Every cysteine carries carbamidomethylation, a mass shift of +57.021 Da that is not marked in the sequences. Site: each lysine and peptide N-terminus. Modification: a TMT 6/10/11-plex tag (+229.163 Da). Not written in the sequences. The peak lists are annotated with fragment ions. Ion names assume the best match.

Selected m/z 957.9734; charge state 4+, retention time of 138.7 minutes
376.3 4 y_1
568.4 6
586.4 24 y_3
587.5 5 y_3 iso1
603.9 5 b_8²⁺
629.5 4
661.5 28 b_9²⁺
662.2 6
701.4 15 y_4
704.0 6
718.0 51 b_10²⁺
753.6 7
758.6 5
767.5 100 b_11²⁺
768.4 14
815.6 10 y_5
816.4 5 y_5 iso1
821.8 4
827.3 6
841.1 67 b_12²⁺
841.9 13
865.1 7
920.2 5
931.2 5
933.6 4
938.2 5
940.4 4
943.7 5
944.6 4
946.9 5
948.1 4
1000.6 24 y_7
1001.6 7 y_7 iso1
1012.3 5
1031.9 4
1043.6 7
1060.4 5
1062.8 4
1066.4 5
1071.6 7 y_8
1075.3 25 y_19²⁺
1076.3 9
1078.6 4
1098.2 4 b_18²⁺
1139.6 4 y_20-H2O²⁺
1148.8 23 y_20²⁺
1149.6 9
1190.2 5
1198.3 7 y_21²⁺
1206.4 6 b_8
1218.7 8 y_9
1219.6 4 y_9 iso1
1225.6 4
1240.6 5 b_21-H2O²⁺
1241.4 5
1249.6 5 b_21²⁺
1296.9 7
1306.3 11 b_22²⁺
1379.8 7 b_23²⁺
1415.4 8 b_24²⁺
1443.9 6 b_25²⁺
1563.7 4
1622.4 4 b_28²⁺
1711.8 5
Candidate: M(ox)YHDDDLADLVFPSSATADTSIFAGQNDPLK
Probability correct: 99%
Modifications: oxidation on M1 | Molecular formula: C163[13C]8H260N38[15N]2O57S | Mass error: +1.0 ppm | Explained intensity: 70% | Protein's organism: Homo sapiens | Neutral mass: 3827.864 Da | Order not fixed by the main ion series: M1-A8, P13-A18, D19-S21, P29-L30

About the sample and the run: Species: Homo sapiens. Recorded for this sample: fraction: 5. The proteins were cleaved with trypsin. Spectra from Orbitrap Fusion Lumos, fragmentation method CID. MS2 resolution: low (0.5 m/z tolerance).